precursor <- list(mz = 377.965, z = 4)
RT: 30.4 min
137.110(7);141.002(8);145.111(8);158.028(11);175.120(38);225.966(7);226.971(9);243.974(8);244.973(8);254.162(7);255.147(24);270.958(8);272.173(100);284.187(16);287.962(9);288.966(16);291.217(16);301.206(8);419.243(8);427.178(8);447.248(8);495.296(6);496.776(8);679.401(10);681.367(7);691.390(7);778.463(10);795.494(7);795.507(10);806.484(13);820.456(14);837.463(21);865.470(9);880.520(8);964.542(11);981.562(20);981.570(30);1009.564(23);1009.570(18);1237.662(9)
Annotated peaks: 145.111: intact tag, 175.120: y1, 254.162: y2-H2O, 255.147: y2-NH3, 272.173: y2, 301.206: b1, 447.248: b2-NH3, 496.776: b6-NH3^2+, 806.484: b4-NH3, 880.520: b5, 981.570: a6, 1009.564: b6, 1237.662: b8
Possible identities: {"[iTRAQ4plex]-RYSK[iTRAQ4plex]GELDPR": 0.99}
PTMs: an iTRAQ 4-plex tag on the N-terminus and an iTRAQ 4-plex tag on K4
Organism: Acidithiobacillus ferrooxidans
Order not shown by the fragments: Y2-G5, L7-D8

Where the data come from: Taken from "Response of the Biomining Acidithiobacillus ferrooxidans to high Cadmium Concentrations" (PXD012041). Organism: Acidithiobacillus ferrooxidans ATCC 53993. The peptides come from proteins digested with trypsin. Spectrometer: TripleTOF 5600.